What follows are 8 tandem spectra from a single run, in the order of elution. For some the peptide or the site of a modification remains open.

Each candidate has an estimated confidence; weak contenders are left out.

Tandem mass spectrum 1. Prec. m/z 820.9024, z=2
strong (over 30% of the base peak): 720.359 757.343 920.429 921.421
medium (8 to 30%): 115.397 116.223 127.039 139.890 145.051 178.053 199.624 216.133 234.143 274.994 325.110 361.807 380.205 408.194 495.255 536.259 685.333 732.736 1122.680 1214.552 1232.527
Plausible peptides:
  AQAHQANAQPQFNSK with an M+1 precursor, 0.90
Matched peaks: 216.13 [y2-H2O], 234.14 [y2], 380.21 [a4], 408.19 [b4], 495.26 [y4], 536.26 [b5], 685.33 [y12++], 720.36 [y6], 920.43 [b9]

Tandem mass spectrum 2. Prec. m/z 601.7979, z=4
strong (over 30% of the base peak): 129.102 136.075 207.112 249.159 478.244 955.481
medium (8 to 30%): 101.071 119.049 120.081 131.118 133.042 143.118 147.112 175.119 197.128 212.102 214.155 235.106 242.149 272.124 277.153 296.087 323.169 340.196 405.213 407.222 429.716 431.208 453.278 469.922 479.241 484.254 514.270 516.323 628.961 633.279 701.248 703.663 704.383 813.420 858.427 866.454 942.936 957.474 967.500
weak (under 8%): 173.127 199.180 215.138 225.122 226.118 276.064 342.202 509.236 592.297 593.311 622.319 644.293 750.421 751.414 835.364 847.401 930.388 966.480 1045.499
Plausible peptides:
  YLQLC(cam)DSDPNKIPPKEEAER with an M+2 precursor, 0.90
Matched peaks: 101.07 [imm(Q)], 133.04 [imm(C(cam))], 136.08 [imm(Y)], 175.12 [y1], 212.10 [internal-PN], 214.16 [internal-LQ-CO], 242.15 [internal-LQ], 249.16 [a2], 276.06 [internal-C(cam)D], 277.15 [b2], 340.20 [internal-PNK], 405.21 [b3], 429.72 [y7++], 453.28 [internal-PNKI], 469.92 [y12+++], 478.24 [y8++], 628.96 [y16+++], 633.28 [y5], 704.38 [y12++], 858.43 [y7], 942.94 [y16++], 955.48 [y8]

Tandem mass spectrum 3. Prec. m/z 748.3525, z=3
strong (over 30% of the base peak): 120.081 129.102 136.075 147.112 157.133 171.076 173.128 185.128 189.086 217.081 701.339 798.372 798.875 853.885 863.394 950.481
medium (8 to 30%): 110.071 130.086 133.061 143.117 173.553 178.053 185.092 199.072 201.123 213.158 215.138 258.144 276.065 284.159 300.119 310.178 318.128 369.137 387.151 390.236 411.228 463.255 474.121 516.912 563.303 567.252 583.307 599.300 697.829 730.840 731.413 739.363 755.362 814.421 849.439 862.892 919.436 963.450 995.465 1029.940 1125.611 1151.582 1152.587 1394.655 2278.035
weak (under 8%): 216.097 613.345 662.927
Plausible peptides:
  SETSLESNDDTITHITSTYK with an M+1 precursor, 0.99
Matched peaks: 110.07 [imm(H)], 129.10 [y1-H2O], 130.09 [y1-NH3], 136.08 [imm(Y)], 147.11 [y1], 173.13 [internal-SL-CO], 189.09 [a2], 199.07 [b2-H2O], 201.12 [internal-SL], 215.14 [internal-TI], 217.08 [b2], 300.12 [b3-H2O], 310.18 [y2], 318.13 [b3], 387.15 [b4-H2O], 411.23 [y3], 599.30 [y5], 697.83 [y12++], 798.37 [y14++], 798.88 [y14++ iso1], 849.44 [y7], 853.89 [y15-H2O++], 862.89 [y15++], 863.39 [y15++ iso1], 919.44 [y16++], 950.48 [y8], 1394.66 [y12]

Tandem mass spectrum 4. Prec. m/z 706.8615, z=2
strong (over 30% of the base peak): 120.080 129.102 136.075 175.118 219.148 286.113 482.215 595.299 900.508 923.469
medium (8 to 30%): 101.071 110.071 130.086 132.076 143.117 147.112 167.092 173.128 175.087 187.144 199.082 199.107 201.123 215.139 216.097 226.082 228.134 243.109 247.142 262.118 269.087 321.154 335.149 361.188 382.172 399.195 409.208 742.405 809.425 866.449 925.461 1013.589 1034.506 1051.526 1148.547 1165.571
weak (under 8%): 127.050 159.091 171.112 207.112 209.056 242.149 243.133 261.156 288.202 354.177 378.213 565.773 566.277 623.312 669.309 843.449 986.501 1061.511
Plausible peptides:
  VFNQGGTIIFC(cam)R with an M+1 precursor, 0.99
Matched peaks: 101.07 [imm(Q)], 120.08 [imm(F)], 175.12 [y1], 187.14 [internal-TI-CO], 215.14 [internal-TI], 216.10 [internal-GGT], 219.15 [a2], 243.11 [internal-NQ], 247.14 [b2], 261.16 [internal-IF], 262.12 [internal-FN], 335.15 [y2], 361.19 [b3], 482.22 [y3], 595.30 [y4], 809.43 [y6], 866.45 [y7], 923.47 [y8], 1034.51 [y9-NH3], 1051.53 [y9], 1148.55 [y10-NH3], 1165.57 [y10]

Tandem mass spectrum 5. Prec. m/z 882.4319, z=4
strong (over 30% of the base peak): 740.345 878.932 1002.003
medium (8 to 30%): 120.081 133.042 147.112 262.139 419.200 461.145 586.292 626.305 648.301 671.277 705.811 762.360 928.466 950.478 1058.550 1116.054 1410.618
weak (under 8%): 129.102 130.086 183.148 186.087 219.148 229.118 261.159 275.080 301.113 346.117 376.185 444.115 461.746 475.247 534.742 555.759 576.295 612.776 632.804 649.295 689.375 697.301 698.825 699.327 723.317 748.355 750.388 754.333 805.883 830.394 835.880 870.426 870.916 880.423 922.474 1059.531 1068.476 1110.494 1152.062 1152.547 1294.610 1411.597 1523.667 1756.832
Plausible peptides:
  NNFHLNPLC(cam)NADIFVPC(cam)GGRPESVQLTNVDK with an M+1 precursor, 0.99
Matched peaks: 120.08 [imm(F)], 129.10 [y1-H2O], 130.09 [y1-NH3], 133.04 [imm(C(cam))], 147.11 [y1], 186.09 [internal-NA], 229.12 [internal-DI], 261.16 [internal-IF], 262.14 [y2], 275.08 [internal-C(cam)N], 301.11 [internal-NAD], 346.12 [internal-C(cam)NA], 376.19 [internal-DIF], 419.20 [b7++], 461.15 [internal-C(cam)NAD], 475.25 [y4], 555.76 [b9++], 576.30 [y5], 586.29 [y16+++], 612.78 [b10++], 626.31 [b5], 648.30 [b11++], 671.28 [internal-PLC(cam)NAD], 689.38 [y6], 697.30 [b12-NH3++], 705.81 [b12++], 723.32 [b6-NH3], 740.35 [b6], 750.39 [y14++], 762.36 [b13++], 830.39 [y15++], 835.88 [b14++], 870.43 [y16-NH3++], 878.93 [y16++], 928.47 [y17++], 950.48 [b8], 1002.00 [y18++], 1058.55 [y19++], 1110.49 [b9], 1116.05 [y20++], 1410.62 [b12], 1756.83 [y16]

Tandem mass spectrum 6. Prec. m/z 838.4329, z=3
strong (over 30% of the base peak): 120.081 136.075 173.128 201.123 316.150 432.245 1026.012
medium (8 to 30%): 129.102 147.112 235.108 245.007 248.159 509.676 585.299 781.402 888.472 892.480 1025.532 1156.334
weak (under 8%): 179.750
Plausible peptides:
  SLDFGPELIEHC(cam)LLSAGLQPSTK with an M+1 precursor, 0.90
Matched peaks: 120.08 [imm(F)], 129.10 [y1-H2O], 147.11 [y1], 173.13 [a2], 201.12 [b2], 248.16 [y2], 316.15 [b3], 432.25 [y4], 888.47 [y9], 1025.53 [y19++]

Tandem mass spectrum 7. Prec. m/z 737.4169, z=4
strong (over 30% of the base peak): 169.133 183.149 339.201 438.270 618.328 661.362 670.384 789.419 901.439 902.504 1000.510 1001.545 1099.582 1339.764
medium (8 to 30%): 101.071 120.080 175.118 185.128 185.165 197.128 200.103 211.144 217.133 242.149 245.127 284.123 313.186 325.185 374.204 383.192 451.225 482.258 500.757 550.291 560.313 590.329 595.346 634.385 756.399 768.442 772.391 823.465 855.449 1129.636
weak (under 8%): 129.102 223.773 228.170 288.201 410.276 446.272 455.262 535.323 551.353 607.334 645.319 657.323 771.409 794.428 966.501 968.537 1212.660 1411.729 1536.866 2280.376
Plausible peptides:
  PFPLYPGEVVIAQPVPLQVIQTNSALR, 0.99
Matched peaks: 101.07 [imm(Q)], 120.08 [imm(F)], 169.13 [internal-PV-CO], 175.12 [y1], 183.15 [internal-PL-CO], 185.13 [internal-IA], 197.13 [internal-PV], 200.10 [internal-AQ], 211.14 [internal-PL], 217.13 [a2], 242.15 [internal-LQ], 245.13 [b2], 284.12 [internal-PGE], 288.20 [y2], 313.19 [internal-IAQ], 325.19 [internal-QPV], 339.20 [internal-PLQ], 374.20 [internal-PLY], 383.19 [internal-PGEV], 438.27 [internal-VPLQ], 446.27 [y4], 455.26 [b4], 482.26 [internal-PGEVV], 535.32 [internal-PVPLQ], 551.35 [internal-PLQVI], 560.31 [y5], 590.33 [a5], 595.35 [internal-PGEVVI], 618.33 [b5], 634.39 [internal-PVPLQV], 657.32 [internal-PLYPGE], 661.36 [y6], 670.38 [y12++], 768.44 [y14++], 771.41 [y7-H2O], 772.39 [b7], 789.42 [y7], 823.47 [y15-H2O++], 901.44 [b8], 902.50 [y8], 1000.51 [b9], 1099.58 [b10], 1129.64 [y10], 1212.66 [b11], 1339.76 [y12]

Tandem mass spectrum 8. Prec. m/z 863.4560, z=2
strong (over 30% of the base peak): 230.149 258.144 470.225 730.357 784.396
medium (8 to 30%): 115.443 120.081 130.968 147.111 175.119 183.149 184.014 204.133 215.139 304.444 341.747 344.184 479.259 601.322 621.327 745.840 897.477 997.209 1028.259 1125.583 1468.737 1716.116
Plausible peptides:
  (cam)-SITELEVLYAAFQGK, 0.70
Matched peaks: 120.08 [imm(F)], 147.11 [y1], 204.13 [y2], 215.14 [internal-IT], 230.15 [a2], 258.14 [b2], 470.23 [b4-H2O], 479.26 [y4], 601.32 [b5], 621.33 [y6], 730.36 [b6], 784.40 [y7], 897.48 [y8], 1125.58 [y10], 1468.74 [y13]

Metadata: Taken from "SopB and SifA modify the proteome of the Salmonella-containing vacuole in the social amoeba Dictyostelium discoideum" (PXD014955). Species in the dataset: Dictyostelium discoideum and Salmonella enterica subsp. enterica serovar Typhimurium str. 14028S. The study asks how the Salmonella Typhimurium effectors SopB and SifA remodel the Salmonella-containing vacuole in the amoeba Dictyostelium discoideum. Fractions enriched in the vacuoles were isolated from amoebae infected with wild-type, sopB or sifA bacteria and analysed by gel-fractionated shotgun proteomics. The sample: fraction: gel slice 3. Digested with trypsin. Instrument: Q Exactive; fragmentation: HCD.